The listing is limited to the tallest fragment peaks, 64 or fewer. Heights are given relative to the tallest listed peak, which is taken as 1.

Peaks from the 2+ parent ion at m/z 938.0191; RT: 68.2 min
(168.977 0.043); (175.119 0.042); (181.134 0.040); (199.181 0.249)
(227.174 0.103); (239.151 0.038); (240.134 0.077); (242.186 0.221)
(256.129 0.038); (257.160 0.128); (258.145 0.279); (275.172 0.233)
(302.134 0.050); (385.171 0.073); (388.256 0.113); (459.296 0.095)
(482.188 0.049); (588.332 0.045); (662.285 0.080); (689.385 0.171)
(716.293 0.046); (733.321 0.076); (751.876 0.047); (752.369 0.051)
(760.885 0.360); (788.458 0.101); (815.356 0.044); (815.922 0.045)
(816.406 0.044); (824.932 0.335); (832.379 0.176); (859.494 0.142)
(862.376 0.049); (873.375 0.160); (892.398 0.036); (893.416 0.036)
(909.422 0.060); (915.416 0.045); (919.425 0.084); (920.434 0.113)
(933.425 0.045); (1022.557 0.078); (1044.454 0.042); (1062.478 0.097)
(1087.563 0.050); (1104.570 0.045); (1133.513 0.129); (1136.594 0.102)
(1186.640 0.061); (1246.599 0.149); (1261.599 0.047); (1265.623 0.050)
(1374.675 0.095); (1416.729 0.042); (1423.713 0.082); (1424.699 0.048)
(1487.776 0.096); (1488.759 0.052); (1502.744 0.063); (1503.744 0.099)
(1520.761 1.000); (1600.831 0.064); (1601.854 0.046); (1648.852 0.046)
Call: LLKPGTENYAVTEAIQK
How sure: 99%
Next best: none in contention
Molecular formula: C84H139N21O27
Theoretical neutral mass: 1874.0149 Da
Share of listed intensity explained: 69%
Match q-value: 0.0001
Protein: Peptidase M24 domain-containing protein (101746307, A0A8R2AWE7)
Position in protein: 152-168
Protein's organism: Bombyx mori
Observed mass: 1874.024 Da
Residues whose order the peaks leave open: G5-T6, Q16-K17
Peaks accounted for: {"y2": 275.172, "y3": 388.256, "y4": 459.296, "y5": 588.332, "y6": 689.385, "y7": 788.458, "y8": 859.494, "y9": 1022.557, "y10": 1136.594, "y11": 1265.623, "y13": 1423.713, "y14": 1520.761, "y14^2": 760.885, "y15": 1648.852, "y15^2": 824.932, "b2": 227.174, "b10": 1087.563, "b11": 1186.640, "b13": 1416.729, "b14": 1487.776, "b15": 1600.831, "y2-H2O": 257.160, "y2-NH3": 258.145, "y14-H2O": 1502.744, "y14-NH3": 1503.744, "y14-H2O^2": 751.876, "y14-NH3^2": 752.369, "y15-H2O^2": 815.922, "y15-NH3^2": 816.406, "a2": 199.181, "internal LK": 242.186, "internal PGT": 256.129, "internal TEA": 302.134, "internal PGTE": 385.171}

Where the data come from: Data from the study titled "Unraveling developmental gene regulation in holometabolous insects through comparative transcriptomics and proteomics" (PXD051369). This one is from Bombyx mori. Experimental condition: material: whole animal; time: egg, freshly laid (white); stage: egg. Digest: trypsin. Instrument: Orbitrap Exploris 480, HCD.